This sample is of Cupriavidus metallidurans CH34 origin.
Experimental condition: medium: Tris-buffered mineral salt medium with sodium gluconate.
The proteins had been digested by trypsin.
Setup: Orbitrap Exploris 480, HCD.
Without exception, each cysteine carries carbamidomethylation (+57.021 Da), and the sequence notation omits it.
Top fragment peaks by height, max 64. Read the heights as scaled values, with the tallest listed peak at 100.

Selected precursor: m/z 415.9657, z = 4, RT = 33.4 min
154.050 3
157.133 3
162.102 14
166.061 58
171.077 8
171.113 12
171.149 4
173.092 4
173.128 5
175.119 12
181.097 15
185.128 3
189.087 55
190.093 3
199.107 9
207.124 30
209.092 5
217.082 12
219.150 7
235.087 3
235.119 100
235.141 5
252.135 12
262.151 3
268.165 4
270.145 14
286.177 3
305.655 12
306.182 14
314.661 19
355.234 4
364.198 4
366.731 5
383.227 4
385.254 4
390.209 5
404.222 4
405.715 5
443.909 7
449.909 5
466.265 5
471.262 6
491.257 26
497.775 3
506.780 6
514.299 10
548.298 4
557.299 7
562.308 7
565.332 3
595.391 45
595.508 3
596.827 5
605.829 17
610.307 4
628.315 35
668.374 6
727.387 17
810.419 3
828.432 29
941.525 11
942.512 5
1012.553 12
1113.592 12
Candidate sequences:
1) DTPHPTALTVHTQSR, secure
PTMs: none; Elemental formula: C70H113N23O24; Precursor mass error: +0.5 ppm; Explained intensity: 70%; Protein match: Gamma-butyrobetaine hydroxylase-like N-terminal domain-containing protein (Rmet_0370, Q1LRH0); Position in protein: 7-21; Protein's organism: Cupriavidus metallidurans; Neutral mass: 1659.834 Da; Order not fixed by the main ion series: D1-T2
Peak annotations:
y1: 175.119
y2: 262.151
y3: 390.209
y4: 491.257
y5: 628.315
y5²⁺: 314.661
y6: 727.387
y6²⁺: 364.198
y7: 828.432
y8: 941.525
y8²⁺: 471.262
y9: 1012.553
y9²⁺: 506.780
y10: 1113.592
y10²⁺: 557.299
y11²⁺: 605.829
y11³⁺: 404.222
y12³⁺: 449.909
b2: 217.082
y5-H2O: 610.307
y5-H2O²⁺: 305.655
y7-H2O: 810.419
y7-H2O²⁺: 405.715
y9-H2O²⁺: 497.775
y10-H2O²⁺: 548.298
y11-H2O²⁺: 596.827
a2: 189.087
int. AL-CO: 157.133
int. TP-CO: 171.113
int. TA: 173.092
int. TP-H2O: 181.097
int. AL: 185.128
int. TP: 199.107
int. PH-CO: 207.124
int. PH: 235.119
int. PTA-H2O: 252.135
int. TAL-H2O: 268.165
int. PTA: 270.145
int. TAL: 286.177
int. PTAL: 383.227